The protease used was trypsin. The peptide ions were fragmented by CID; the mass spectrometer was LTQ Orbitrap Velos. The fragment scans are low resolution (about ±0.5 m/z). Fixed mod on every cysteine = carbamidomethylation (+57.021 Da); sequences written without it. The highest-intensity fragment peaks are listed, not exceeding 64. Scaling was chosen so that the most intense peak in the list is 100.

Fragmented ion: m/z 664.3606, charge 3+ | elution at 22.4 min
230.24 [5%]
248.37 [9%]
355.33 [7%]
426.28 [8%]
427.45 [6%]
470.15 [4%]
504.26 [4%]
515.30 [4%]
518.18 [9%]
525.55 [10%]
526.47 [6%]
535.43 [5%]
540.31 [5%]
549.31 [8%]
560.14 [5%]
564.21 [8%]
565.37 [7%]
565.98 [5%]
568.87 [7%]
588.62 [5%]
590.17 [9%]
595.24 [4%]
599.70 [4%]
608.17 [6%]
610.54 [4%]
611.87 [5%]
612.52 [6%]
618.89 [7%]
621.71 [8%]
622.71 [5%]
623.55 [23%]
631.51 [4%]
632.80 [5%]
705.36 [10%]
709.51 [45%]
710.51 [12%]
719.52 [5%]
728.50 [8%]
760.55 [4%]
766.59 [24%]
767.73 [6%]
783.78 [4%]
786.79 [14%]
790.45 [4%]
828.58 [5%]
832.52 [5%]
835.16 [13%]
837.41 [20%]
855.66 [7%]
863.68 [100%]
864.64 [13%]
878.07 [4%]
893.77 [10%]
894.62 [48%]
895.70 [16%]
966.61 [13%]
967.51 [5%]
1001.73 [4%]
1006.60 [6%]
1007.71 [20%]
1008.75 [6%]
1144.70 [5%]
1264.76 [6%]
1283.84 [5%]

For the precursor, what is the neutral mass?
Result 1990.060 Da; calc: (m/z − 1.00728) × 3.

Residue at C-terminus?
Arginine, written R.

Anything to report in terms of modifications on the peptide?
Yes, it has a heavy SILAC label on K2 and a heavy SILAC label on R19.

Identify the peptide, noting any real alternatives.
EK(+8)GPYYTHLGAGPSVAAVR(+10), secure, 99%

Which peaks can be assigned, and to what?
355.33 (y3), 426.28 (y4), 525.55 (y5), 549.31 (b9 2+), 612.52 (y6), 623.55 (y13 2+), 705.36 (y14 2+), 709.51 (y7), 710.51 (y7 isotope), 728.50 (b6-H2O), 766.59 (y8), 767.73 (y8 isotope), 786.79 (y15 2+), 835.16 (y16 2+), 863.68 (y17 2+), 894.62 (y10), 895.70 (y10 isotope), 966.61 (b8-H2O), 1007.71 (y11), 1008.75 (y11 isotope), 1144.70 (y12), 1264.76 (b12-H2O)

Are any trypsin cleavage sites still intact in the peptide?
Missed cleavages: none.

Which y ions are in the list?
y3, y4, y5, y6, y7, y8, y10, y11, y12, y13, y14, y15, y16 and y17.